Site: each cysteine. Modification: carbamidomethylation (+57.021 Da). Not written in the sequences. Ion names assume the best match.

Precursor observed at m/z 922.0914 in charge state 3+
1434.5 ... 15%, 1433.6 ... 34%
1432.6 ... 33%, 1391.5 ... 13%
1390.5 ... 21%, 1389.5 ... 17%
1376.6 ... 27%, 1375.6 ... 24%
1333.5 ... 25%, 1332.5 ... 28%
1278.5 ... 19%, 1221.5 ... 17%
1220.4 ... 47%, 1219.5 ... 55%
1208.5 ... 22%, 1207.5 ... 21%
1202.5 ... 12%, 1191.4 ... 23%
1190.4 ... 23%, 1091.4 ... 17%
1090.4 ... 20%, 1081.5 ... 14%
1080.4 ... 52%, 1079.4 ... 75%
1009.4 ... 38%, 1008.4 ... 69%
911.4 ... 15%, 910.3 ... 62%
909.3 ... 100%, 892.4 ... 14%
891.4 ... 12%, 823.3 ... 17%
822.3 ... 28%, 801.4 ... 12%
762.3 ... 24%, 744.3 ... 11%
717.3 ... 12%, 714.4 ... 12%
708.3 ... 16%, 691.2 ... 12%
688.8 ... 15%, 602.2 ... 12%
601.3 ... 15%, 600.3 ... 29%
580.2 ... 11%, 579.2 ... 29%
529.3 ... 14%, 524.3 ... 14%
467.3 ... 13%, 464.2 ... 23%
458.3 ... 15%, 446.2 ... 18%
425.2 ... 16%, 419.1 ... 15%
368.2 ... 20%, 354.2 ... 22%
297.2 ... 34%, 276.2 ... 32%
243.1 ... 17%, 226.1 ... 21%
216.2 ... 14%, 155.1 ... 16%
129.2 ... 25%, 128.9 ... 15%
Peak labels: 276.2 [y2]; 464.2 [y4]; 579.2 [y5]; 708.3 [y6]; 822.3 [y7]; 909.3 [y8]; 1008.4 [y9]; 1079.4 [y10]; 1207.5 [y11]; 1278.5 [y12]; 1375.6 [y13]; 688.8 [y13(2+)]; 1432.6 [y14]; 216.2 [b2]; 458.3 [b4]; 529.3 [b5]; 600.3 [b6]; 714.4 [b8]; 801.4 [b9]; 1090.4 [b11]; 1219.5 [b12]; 1332.5 [b13]; 1389.5 [b14]; 744.3 [b15(2+)]; 446.2 [y4-H2O]; 691.2 [y6-NH3]; 891.4 [y8-H2O]; 1190.4 [y11-NH3]; 1202.5 [b12-NH3]; 580.2 [y5+i]; 601.3 [b6+i]; 823.3 [y7+i]; 910.3 [y8+i]; 1009.4 [y9+i]; 1080.4 [y10+i]; 1091.4 [b11+i]; 1220.4 [b12+i]; 1333.5 [b13+i]; 1433.6 [y14+i]
Interpretation: SKIEAAGGSCEEIGPAQAVSNEDSTKE, probability 99%
Chemical formula: C111H182N32O48S
Explained intensity: 71%
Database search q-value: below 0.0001
Taxon: Trichodesmium erythraeum
Measured neutral mass: 2763.252 Da

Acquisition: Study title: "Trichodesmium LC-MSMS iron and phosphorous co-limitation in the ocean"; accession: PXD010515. The sample was prepared from Trichodesmium erythraeum IMS101. The protein sample was treated with trypsin for digestion. Which instrument? Orbitrap Fusion. Expect fragment mass errors of up to 0.5 m/z.